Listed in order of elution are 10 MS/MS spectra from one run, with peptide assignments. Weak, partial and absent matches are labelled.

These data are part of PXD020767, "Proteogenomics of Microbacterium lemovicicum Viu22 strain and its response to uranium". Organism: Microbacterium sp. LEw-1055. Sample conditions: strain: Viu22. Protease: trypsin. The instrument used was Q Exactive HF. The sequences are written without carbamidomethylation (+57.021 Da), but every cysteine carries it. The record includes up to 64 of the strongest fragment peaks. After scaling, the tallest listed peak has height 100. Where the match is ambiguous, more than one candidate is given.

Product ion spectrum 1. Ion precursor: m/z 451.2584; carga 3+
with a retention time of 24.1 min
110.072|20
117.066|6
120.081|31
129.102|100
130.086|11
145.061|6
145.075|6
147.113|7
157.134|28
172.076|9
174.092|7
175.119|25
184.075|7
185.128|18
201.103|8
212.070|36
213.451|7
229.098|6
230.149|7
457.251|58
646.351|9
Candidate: unassigned

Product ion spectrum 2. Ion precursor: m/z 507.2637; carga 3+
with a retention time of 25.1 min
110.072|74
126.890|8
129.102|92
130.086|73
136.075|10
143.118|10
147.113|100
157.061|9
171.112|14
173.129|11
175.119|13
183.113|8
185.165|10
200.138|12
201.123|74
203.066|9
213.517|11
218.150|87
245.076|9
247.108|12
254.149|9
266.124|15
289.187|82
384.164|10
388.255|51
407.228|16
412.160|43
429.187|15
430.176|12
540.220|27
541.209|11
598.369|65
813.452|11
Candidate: not identified

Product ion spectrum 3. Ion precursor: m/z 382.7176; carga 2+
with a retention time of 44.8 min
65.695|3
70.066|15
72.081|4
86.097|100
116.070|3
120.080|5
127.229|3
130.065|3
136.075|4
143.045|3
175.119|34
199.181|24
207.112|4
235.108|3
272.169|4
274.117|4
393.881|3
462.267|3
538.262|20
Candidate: unassigned

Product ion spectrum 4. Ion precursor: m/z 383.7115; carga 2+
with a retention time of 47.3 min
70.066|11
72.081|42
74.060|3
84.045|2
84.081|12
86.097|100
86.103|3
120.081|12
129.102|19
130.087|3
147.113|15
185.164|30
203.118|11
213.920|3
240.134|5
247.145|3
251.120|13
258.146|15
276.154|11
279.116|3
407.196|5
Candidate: unassigned

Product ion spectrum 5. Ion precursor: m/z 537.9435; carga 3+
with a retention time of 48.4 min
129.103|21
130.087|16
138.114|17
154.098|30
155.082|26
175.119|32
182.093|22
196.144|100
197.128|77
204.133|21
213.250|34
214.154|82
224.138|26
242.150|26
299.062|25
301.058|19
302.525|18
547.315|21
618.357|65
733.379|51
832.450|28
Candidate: unidentified

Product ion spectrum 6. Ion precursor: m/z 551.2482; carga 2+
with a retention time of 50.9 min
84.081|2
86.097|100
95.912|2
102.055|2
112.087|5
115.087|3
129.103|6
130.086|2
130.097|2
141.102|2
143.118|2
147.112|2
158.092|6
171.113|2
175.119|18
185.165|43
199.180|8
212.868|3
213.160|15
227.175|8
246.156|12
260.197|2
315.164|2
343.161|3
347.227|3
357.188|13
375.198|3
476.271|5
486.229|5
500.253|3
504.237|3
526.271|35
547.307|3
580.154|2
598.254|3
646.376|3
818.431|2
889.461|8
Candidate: none found

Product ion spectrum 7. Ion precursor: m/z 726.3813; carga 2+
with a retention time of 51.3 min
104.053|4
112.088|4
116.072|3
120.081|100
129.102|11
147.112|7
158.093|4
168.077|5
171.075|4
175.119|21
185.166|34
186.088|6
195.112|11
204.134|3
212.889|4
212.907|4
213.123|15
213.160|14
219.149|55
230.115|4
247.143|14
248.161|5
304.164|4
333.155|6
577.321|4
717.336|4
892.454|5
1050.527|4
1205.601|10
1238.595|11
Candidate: no reliable match

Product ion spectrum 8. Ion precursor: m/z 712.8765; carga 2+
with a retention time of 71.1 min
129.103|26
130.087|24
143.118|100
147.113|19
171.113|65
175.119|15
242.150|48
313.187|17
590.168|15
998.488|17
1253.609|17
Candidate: VAAAGAGPVVAAADER
Probability correct: 0.55
Interpreted peaks:
a2 143.118
b2 171.113
y1 175.119
b3 242.150
b4 313.187

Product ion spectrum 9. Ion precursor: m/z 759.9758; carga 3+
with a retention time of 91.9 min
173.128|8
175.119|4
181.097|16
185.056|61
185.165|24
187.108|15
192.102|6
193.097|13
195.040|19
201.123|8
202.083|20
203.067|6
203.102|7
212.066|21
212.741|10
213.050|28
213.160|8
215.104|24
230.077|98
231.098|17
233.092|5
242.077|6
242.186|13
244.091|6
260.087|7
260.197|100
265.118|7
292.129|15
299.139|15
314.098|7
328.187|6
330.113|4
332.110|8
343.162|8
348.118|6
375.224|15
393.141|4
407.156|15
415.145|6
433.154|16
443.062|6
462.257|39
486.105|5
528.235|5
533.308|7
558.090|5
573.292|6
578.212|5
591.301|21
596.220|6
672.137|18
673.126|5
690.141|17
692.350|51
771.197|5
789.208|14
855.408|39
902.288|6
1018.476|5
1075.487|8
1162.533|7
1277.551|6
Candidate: not identified

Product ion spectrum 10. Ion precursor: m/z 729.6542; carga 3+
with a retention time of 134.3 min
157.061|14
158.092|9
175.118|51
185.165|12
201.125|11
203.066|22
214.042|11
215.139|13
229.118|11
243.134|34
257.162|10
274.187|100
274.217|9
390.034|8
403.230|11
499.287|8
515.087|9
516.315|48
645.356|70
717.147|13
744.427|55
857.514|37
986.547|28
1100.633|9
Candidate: unassigned